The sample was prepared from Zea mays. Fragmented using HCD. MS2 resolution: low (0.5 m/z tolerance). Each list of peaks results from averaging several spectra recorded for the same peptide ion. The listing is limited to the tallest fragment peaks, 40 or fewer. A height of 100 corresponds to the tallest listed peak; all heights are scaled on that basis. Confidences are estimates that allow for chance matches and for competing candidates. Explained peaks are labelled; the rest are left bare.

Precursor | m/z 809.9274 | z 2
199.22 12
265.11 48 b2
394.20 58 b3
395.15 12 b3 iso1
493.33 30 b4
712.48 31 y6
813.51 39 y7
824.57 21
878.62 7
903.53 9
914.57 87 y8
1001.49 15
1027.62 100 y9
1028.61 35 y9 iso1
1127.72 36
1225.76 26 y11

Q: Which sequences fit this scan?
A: TYEVVITTFGGLYR, high, 99%

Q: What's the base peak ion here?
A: The ion at m/z 1027.62 is y9, corresponding to the last 9 residues (ITTFGGLYR), charge 1+.